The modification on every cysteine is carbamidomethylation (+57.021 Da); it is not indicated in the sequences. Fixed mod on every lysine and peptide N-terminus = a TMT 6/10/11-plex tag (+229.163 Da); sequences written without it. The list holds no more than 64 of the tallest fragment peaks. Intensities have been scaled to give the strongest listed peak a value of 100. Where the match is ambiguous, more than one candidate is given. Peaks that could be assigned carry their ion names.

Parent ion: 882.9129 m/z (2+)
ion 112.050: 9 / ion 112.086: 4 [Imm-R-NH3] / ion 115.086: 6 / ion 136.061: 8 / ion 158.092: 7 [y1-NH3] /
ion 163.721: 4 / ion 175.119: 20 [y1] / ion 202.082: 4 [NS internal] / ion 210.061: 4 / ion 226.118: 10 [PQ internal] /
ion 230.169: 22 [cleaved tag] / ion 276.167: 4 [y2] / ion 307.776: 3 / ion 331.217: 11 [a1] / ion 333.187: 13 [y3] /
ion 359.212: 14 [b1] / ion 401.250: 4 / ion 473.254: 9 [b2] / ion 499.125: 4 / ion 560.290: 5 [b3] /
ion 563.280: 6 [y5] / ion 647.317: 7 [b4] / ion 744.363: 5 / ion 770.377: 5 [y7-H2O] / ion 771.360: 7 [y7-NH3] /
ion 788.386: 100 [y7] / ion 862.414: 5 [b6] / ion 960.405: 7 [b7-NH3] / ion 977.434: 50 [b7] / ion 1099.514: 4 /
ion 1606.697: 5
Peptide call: ENSSSQDPQTEGTR (0.99)
Mods: only the fixed ones | Formula: C66[13C]4H114N21[15N]O31 | Share of listed intensity explained: 85% | Bond coverage: 10 of 13 | Taxon: Homo sapiens

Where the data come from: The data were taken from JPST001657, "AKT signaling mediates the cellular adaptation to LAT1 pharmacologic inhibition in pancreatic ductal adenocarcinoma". Organism of origin: Homo sapiens. The sample: strain: MIA PaCa-2; material: cells. Proteolytic enzyme: trypsin. The spectra were recorded on Q Exactive.